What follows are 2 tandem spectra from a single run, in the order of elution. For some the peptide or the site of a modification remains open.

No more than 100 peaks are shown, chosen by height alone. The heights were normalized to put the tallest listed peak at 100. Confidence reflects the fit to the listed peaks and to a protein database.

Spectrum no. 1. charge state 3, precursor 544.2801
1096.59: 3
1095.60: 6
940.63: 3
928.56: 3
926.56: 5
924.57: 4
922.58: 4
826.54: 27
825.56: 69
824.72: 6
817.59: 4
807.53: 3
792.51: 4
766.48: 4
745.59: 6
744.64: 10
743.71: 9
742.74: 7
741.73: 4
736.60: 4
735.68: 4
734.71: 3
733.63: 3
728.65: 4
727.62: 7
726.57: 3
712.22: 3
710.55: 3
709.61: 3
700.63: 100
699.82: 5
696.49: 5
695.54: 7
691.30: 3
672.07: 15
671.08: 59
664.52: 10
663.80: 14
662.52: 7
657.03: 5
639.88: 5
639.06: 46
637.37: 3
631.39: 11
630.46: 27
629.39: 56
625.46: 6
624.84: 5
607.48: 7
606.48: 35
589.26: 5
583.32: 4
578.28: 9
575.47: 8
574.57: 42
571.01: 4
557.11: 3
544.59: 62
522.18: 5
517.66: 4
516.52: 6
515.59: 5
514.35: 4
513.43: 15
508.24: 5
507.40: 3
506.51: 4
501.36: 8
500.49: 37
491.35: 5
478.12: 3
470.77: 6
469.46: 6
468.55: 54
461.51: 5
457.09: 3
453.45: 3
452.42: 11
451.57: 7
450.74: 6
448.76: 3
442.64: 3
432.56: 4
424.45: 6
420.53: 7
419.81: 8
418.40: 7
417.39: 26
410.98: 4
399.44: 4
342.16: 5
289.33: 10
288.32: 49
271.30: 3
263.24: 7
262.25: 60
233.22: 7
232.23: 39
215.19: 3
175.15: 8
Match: not identified

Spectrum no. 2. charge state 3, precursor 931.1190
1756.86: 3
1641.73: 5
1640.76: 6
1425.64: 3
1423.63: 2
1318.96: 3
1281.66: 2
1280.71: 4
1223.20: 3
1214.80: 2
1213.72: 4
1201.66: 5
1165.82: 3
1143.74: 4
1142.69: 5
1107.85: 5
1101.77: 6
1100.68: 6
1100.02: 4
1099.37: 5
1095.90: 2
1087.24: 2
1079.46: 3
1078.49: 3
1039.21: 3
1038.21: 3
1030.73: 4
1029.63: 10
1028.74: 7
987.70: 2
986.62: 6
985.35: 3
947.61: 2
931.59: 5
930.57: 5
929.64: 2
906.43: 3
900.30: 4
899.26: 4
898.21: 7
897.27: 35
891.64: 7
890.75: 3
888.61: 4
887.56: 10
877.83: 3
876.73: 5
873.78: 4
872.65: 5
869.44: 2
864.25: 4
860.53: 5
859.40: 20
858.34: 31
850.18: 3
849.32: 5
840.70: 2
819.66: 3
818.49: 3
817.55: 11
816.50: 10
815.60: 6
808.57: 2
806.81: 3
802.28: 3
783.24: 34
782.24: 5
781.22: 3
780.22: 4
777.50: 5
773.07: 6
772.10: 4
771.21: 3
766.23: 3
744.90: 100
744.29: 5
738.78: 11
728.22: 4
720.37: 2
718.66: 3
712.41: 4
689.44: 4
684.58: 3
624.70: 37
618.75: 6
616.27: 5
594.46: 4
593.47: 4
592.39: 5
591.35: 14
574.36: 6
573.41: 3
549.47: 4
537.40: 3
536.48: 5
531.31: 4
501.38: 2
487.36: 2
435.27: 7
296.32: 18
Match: not identified

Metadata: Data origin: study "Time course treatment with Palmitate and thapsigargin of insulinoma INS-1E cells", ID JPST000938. Derived from Rattus rattus. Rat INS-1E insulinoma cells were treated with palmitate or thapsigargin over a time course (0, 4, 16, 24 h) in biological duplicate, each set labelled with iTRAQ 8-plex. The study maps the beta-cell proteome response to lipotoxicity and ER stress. Sample details: material: INS-1E insulinoma cells; strain: INS-1E. Digestion protease: trypsin. For these measurements the instrument was LTQ Orbitrap Velos and fragmentation was done by CID. Fragment m/z values are accurate only to about 0.5.